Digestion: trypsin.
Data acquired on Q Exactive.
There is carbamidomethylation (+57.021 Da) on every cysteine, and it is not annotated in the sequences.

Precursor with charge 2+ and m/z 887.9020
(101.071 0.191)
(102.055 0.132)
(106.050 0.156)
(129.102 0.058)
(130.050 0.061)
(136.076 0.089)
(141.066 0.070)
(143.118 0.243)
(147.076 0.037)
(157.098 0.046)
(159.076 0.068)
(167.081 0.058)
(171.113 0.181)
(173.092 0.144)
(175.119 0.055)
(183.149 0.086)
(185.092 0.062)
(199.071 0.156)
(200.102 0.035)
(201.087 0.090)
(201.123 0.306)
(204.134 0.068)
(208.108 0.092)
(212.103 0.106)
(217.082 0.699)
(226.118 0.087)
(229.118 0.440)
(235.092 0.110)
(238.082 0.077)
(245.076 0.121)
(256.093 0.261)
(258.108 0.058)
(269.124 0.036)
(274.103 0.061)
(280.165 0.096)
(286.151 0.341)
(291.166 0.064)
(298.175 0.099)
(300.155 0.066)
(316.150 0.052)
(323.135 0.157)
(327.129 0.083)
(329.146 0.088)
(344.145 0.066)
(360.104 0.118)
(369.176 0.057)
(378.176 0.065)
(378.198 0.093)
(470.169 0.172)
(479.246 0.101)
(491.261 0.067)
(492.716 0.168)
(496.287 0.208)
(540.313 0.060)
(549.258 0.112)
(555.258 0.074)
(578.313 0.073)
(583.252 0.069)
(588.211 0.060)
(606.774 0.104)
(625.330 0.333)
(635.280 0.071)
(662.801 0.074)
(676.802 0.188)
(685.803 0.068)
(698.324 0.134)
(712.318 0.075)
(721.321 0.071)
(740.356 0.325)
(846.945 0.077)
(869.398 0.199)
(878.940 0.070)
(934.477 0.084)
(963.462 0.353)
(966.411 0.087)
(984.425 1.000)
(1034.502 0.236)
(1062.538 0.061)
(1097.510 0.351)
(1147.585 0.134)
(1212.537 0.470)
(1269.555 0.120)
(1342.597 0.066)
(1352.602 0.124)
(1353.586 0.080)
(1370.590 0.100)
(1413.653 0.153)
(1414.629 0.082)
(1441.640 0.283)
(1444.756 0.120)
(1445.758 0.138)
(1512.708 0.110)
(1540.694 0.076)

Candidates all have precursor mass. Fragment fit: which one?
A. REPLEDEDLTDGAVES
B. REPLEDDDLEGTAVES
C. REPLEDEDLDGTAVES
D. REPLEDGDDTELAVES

Candidate C: REPLEDEDLDGTAVES.

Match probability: 0.99
Assignments:
102.055 imm E
106.050 y1
141.066 internal GT-H2O
143.118 internal AV-CO
159.076 internal GT
171.113 internal AV
173.092 internal TA
201.123 internal DL-CO
217.082 y2-H2O
229.118 internal DL
235.092 y2
245.076 internal ED
256.093 internal DGT-H2O
269.124 b2-NH3
274.103 internal DGT
286.151 b2
300.155 internal AVE
316.150 y3-H2O
344.145 internal DLD
360.104 internal DED
492.716 b8^2+
496.287 b4
549.258 b9^2+
606.774 b10^2+
625.330 b5
635.280 b11^2+
676.802 b12-H2O^2+
685.803 b12^2+
712.318 b13-H2O^2+
721.321 b13^2+
740.356 b6
869.398 b7
966.411 b8-H2O
984.425 b8
1097.510 b9
1212.537 b10
1269.555 b11
1352.602 b12-H2O
1353.586 b12-NH3
1413.653 a13
1441.640 b13